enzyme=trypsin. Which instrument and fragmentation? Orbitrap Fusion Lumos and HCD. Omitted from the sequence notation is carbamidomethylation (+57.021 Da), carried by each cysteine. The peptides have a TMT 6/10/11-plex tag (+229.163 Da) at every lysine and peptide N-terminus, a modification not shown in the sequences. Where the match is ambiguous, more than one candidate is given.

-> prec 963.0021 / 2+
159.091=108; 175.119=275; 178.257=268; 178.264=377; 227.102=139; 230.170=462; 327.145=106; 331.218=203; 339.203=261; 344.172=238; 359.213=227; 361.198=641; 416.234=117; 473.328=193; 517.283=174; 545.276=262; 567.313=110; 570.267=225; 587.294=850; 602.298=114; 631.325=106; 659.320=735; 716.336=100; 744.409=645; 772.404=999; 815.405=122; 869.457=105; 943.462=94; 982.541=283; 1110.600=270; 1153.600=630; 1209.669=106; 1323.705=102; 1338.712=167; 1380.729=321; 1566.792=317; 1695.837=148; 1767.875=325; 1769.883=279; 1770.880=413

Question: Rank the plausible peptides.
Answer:
1. EGEGGLPLQVEPEWR (confidence 99%)

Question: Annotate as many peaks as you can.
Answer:
159.091,imm. W
175.119,y1
227.102,internal EP
230.170,intact tag
331.218,a1
339.203,internal PLQ
344.172,y2-NH3
359.213,b1
361.198,y2
416.234,b2
517.283,a3
545.276,b3
567.313,internal PLQVE
570.267,y4-NH3
587.294,y4
602.298,b4
631.325,a5
659.320,b5
716.336,y5
744.409,a6
772.404,b6
815.405,y6
869.457,b7
943.462,y7
982.541,b8
1110.600,b9
1153.600,y9
1209.669,b10
1323.705,y11
1338.712,b11
1380.729,y12
1566.792,y14

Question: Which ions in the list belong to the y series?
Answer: y1, y2, y4, y5, y6, y7, y9, y11, y12 and y14.

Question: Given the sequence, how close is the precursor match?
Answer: +0.2 ppm, based on a calculated m/z of 963.0019.

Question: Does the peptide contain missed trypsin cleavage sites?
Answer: No missed sites.

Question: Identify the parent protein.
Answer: RNA helicase (Mov10, A0A8C2LZL3), residues 987 to 1001 (other genes whose proteins hold it: 1).